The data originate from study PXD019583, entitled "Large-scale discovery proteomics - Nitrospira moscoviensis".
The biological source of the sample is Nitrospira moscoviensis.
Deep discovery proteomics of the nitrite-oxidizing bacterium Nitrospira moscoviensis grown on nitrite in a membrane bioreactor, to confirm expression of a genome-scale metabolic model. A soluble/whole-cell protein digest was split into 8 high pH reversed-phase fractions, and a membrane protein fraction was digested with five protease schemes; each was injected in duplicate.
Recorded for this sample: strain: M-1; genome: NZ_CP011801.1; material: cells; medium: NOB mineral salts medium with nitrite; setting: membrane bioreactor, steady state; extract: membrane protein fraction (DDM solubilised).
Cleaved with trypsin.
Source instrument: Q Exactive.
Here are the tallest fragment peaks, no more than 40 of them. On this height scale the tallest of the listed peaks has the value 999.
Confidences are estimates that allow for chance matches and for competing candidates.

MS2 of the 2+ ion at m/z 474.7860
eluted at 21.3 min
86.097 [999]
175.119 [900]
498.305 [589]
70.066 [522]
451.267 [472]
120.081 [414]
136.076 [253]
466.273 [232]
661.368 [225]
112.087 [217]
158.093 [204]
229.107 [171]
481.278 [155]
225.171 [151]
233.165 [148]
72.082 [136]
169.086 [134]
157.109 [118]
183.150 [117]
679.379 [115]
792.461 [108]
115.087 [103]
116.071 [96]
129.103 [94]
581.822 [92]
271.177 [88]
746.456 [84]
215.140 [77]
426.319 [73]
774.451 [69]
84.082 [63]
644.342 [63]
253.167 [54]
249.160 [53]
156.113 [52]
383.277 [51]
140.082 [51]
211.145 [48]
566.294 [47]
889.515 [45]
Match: RLLDYLR - 0.99
Mods: none
Monoisotopic mass: 947.5553 Da
Intensity explained: 66%
Bond coverage: 6 of 6
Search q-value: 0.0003
Taxon: Nitrospira moscoviensis
Measured neutral mass: 947.557 Da
Explained peaks:
175.12 y1
451.27 y3
566.29 y4
679.38 y5
792.46 y6
383.28 b3
498.31 b4
661.37 b5
774.45 b6
157.11 y1-H2O
158.09 y1-NH3
271.18 y2-NH3
253.17 b2-NH3
481.28 b4-NH3
644.34 b5-NH3
746.46 a6
466.27 precursor-NH3^2
86.10 L/I immonium
112.09 R-NH3 immonium
136.08 Y immonium